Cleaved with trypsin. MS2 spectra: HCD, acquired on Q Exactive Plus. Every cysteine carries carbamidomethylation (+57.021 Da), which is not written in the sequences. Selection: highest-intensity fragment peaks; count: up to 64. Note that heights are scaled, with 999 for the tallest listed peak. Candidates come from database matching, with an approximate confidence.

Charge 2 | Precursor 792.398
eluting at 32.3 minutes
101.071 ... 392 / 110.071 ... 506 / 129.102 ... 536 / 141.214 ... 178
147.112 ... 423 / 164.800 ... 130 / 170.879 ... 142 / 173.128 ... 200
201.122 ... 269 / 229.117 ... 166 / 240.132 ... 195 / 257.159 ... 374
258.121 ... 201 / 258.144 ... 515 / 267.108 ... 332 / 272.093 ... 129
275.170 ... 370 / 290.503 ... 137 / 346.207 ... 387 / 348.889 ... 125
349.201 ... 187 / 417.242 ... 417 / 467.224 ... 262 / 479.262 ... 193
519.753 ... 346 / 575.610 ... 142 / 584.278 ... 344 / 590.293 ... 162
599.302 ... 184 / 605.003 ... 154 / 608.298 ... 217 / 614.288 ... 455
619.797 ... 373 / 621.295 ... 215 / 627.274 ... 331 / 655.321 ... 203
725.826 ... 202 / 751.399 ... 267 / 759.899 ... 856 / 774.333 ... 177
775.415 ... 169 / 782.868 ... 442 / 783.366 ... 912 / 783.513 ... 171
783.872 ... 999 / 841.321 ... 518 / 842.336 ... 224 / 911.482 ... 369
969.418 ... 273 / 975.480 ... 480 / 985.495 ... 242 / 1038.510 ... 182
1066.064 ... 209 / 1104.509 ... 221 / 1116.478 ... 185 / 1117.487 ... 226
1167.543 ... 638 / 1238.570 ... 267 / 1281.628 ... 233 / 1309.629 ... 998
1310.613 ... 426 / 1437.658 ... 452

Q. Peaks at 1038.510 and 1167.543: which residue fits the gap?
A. Observed 129.033, residue mass 129.043, matched to glutamate (E).

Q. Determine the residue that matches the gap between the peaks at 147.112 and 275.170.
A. The residue mass of glutamine (Q) is 128.059, which matches the gap of 128.058.

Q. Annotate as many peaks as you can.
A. 101.071 Q immonium; 129.102 y(1)-H2O; 147.112 y(1); 257.159 y(2)-H2O; 258.121 b(2); 258.144 y(2)-NH3; 275.170 y(2); 346.207 y(3); 417.242 y(4); 519.753 b(9)^2; 584.278 b(10)^2; 599.302 b(5); 619.797 b(11)^2; 655.321 b(12)^2; 783.872 parent-NH3^2; 985.495 y(9); 1038.510 b(9); 1167.543 b(10); 1238.570 b(11); 1281.628 a(12); 1309.629 b(12); 1437.658 b(13)

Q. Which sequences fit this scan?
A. AWQGRPENVEAAQK
Chance of being right: 0.99

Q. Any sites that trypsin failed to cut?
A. It has none.